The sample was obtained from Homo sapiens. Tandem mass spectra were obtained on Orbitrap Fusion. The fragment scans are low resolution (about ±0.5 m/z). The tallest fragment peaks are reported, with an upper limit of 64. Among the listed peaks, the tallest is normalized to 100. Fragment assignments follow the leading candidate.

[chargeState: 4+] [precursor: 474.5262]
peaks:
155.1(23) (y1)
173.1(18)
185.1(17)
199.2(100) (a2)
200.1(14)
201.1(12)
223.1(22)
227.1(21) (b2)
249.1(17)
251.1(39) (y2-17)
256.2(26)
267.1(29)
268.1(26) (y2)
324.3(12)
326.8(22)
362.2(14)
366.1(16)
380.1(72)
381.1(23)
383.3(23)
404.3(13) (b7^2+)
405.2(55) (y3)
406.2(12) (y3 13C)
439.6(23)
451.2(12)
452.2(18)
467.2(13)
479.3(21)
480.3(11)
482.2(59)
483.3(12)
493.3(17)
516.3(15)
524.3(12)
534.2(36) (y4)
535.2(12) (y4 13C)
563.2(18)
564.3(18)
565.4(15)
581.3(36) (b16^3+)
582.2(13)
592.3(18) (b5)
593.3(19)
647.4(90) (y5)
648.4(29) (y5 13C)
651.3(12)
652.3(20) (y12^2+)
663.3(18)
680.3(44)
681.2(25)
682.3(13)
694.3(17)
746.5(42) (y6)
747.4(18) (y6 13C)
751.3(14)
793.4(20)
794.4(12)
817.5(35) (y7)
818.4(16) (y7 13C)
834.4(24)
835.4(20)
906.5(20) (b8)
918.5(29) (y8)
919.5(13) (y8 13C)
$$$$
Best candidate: LIDLHTNVATAVLEHIK[Label:13C(6)15N(2)] (confident)
Theoretical neutral mass: 1894.0767 Da
Precursor error: -0.6 ppm
Bond coverage: 12 of 16
Protein: Sec1 family domain-containing protein 1 (SCFD1, Q8WVM8)
Position in protein: 398-414
Protein's organism: Homo sapiens
Measured neutral mass: 1894.076 Da